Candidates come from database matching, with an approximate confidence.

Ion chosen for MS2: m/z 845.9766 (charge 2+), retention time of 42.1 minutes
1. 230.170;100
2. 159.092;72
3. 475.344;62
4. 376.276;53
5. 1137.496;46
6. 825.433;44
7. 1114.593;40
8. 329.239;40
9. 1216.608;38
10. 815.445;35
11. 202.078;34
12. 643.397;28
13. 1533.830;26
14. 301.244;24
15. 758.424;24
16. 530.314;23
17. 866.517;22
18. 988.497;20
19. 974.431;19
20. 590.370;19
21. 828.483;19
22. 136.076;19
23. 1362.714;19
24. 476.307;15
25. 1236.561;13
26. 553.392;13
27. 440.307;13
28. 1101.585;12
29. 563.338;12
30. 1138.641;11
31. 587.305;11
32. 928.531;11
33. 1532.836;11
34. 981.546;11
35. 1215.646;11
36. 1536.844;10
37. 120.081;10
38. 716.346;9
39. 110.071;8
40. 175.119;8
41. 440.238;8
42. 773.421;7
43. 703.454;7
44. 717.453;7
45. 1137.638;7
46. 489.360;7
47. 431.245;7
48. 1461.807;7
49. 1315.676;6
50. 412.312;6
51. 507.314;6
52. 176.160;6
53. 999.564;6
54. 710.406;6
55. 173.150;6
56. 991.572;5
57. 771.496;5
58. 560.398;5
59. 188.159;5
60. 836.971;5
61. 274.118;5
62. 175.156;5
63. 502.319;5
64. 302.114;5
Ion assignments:
m/z 376.276: y1+ +K[TMT6plex]
m/z 475.344: y2+ +V
m/z 590.370: y3+ +D
m/z 703.454: y4+ +I
m/z 866.517: y5+ +Y
m/z 981.546: y6+ +D
m/z 1215.646: y8+ +SF
m/z 1362.714: y9+ +F
m/z 329.239: b1+ +[TMT6plex]-V
m/z 476.307: b2+ +F
m/z 563.338: b3+ +S
m/z 710.406: b4+ +F
m/z 825.433: b5+ +D
m/z 988.497: b6+ +Y
m/z 1101.585: b7+ +I
m/z 1216.608: b8+ +D
m/z 1315.676: b9+ +V
m/z 301.244: a1+
m/z 836.971: p-H2O++
m/z 120.081: F immonium
m/z 136.076: Y immonium
m/z 230.170: tag ion
Call: [TMT6plex]-VFSFDYIDVK[TMT6plex], high
Theoretical neutral mass: 1689.9384 Da; Precursor mass error: +0.2 ppm; Share of listed intensity explained: 48%; Bond coverage: 9 of 9; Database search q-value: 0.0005

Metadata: The sample under study is from Chryseobacterium sp. P567. The sample: strain: WX1; material: cells; time: 24 h; medium: doxycycline degradation medium. Digested with trypsin. Instrument: Orbitrap Exploris 480 (fragmentation by HCD).